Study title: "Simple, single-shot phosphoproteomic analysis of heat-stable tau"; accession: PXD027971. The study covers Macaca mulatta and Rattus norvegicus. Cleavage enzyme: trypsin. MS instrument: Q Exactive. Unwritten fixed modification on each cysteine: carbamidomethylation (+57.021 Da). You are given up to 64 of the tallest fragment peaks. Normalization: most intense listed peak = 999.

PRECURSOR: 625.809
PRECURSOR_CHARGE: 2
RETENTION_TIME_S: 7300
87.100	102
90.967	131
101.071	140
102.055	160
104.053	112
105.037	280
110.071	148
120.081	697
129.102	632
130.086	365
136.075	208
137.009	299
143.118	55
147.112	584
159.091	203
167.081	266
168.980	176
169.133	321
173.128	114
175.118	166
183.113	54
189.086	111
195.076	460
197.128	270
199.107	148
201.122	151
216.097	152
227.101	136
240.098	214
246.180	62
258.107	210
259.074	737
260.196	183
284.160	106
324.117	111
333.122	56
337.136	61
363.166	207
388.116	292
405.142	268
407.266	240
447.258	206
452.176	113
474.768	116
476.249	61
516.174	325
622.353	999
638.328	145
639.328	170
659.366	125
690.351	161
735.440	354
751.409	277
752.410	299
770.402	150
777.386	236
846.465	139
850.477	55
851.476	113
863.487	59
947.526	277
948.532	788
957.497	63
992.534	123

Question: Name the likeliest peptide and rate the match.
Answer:
1. [Gln->pyro-Glu]-QM[Oxidation]EQISQFLK	very strong, 99%

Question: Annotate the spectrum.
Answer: 622.35: y5, 259.07: b2, 120.08: F immonium, 129.10: y1-H2O, 147.11: y1, 195.08: b2-CH4SO, 130.09: y1-NH3, 735.44: y6, 516.17: b4, 388.12: b3, 405.14: M[Oxidation]EQ internal, 407.27: y3, 363.17: SQF internal, 260.20: y2, 102.06: E immonium, 101.07: Q immonium, 846.47: y7-NH3, 992.53: y8, 452.18: b4-CH4SO, 104.05: M immonium, 324.12: b3-CH4SO, 476.25: ISQF internal

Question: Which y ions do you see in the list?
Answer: y1, y2, y3, y5, y6 and y8.

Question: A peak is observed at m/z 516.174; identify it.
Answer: m/z 516.174 corresponds to b4, i.e. the first 4 residues (QMEQ), charge 1+.

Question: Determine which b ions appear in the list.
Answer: b2, b3 and b4.

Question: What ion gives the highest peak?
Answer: You are looking at y5 at m/z 622.353, which corresponds to the last 5 residues (SQFLK), charge 1+.